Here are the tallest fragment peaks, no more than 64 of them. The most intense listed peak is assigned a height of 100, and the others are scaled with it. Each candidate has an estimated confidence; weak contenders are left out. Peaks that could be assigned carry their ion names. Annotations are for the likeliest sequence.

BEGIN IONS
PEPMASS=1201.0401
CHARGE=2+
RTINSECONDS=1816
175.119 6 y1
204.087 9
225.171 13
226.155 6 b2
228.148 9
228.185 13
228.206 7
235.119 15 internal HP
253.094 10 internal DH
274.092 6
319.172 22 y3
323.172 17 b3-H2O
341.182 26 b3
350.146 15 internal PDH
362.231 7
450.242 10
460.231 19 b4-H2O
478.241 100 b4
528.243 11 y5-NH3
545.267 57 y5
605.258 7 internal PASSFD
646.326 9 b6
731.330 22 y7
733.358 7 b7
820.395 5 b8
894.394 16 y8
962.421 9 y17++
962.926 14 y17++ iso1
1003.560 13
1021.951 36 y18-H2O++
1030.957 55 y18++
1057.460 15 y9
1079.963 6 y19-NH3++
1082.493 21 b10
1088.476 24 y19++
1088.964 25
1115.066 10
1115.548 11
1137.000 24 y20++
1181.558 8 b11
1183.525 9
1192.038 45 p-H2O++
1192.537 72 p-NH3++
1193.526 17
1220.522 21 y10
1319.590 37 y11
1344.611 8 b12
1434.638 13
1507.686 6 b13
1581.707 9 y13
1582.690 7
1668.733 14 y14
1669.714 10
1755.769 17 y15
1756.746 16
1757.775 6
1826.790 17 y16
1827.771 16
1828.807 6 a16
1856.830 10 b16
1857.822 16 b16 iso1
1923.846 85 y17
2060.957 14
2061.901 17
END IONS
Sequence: KPDHPASSFDVYYYGEPEGSR (near certain, 99%)
Elemental formula: C108H149N27O36; Monoisotopic mass: 2400.0659 Da; Error: -0.1 ppm; Share of listed intensity explained: 79%; Bond coverage: 16 of 20; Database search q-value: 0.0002; Neutral mass: 2400.066 Da

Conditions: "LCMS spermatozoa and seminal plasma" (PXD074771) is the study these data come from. The sample was sourced from Equus caballus. Sample details: material: spermatozoa (semen pellet). Proteolytic enzyme: trypsin. These are HCD spectra acquired on Q Exactive HF.